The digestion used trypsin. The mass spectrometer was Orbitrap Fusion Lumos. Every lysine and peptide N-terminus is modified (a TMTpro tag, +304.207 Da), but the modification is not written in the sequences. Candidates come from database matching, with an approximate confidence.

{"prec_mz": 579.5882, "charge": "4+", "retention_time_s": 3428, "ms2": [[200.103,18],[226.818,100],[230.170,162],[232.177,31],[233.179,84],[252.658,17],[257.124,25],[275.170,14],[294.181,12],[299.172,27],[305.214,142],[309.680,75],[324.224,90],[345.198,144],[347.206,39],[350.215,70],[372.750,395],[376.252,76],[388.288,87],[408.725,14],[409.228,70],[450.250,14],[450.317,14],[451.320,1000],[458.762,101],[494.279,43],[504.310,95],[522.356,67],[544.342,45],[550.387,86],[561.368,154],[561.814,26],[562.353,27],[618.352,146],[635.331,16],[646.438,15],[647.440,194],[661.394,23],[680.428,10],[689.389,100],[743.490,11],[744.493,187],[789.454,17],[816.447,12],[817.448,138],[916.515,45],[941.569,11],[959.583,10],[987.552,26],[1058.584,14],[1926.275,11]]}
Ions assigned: 451.320: y1+ +K, 550.387: y2+ +V, 647.440: y3+ +P, 324.224: y3++, 744.493: y4+ +P, 372.750: y4++, 959.583: y7+ +GGT, 376.252: b1+ +A, 504.310: b2+ +Q, 618.352: b3+ +N, 689.389: b4+ +A, 817.448: b5+ +Q, 916.515: b6+ +V, 987.552: b7+ +A, 1058.584: b8+ +A, 941.569: y7-H2O+, 661.394: a4+, 789.454: a5+, 200.103: internal AQ, 257.124: internal AGQ, 294.181: internal PPV, 299.172: internal AQV, 305.214: intact tag
Peptide: AQNAQVAAGQLGGTPPVK
Est. probability: 99%
Elemental formula: C89[13C]14H173N25[15N]4O30 | Explained intensity: 66% | Backbone bonds with an ion: 13 of 17 | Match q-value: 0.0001 | Measured neutral mass: 2314.324 Da